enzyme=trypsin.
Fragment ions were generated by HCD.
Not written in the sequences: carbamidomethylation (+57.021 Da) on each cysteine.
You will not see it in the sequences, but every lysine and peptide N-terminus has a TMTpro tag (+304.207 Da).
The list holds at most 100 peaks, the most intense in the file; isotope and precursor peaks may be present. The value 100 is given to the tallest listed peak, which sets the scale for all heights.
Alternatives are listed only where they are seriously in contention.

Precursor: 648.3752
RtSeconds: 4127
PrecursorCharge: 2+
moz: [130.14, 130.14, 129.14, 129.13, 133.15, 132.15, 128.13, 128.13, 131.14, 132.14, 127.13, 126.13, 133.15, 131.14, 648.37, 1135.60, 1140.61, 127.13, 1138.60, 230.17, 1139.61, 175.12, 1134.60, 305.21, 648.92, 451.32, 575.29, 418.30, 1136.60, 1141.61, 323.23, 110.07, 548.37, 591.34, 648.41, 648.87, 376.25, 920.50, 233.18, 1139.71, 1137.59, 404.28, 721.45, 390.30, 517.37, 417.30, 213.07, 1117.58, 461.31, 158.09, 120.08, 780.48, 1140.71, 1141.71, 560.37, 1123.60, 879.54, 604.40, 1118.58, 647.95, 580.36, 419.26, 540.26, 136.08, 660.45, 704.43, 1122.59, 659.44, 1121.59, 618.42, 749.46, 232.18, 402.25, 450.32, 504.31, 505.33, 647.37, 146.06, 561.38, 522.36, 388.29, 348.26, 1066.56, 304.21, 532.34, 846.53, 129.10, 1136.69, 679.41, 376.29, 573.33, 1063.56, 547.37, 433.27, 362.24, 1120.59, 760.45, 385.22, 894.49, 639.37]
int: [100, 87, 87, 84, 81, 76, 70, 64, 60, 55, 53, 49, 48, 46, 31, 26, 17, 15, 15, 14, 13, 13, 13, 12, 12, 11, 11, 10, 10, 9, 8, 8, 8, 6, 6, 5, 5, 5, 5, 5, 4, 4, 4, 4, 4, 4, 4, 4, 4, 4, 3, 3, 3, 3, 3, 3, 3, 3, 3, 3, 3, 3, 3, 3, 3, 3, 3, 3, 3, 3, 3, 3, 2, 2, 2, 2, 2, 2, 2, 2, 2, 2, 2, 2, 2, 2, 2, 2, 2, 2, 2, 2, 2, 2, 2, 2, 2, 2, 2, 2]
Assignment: AGASLW(kyn)GGLR
ID confidence: strong
Other possibilities: nothing close
Modifications: oxidation to kynurenine on W6
Formula: C51[13C]7H95N15[15N]2O16
Mass error: +3.1 ppm
Cleavages seen: 7 of 9
Annotation:
  175.12 y1
  402.25 y4
  920.50 y9
  376.25 b1
  433.27 b2
  504.31 b3
  591.34 b4
  704.43 b5
  894.49 b6
  158.09 y1-17
  385.22 y4-17
  575.29 y5-17
  573.33 b4-18
  348.26 a1
  639.37 parent-18^2
  648.37 parent^2
  305.21 intact tag
  126.13 reporter
  127.13 reporter
  127.13 reporter
  128.13 reporter
  128.13 reporter
  129.13 reporter
  129.14 reporter
  130.14 reporter
  130.14 reporter
  131.14 reporter
  131.14 reporter
  132.14 reporter
  132.15 reporter
  133.15 reporter
  133.15 reporter
  648.87 parent^2 iso1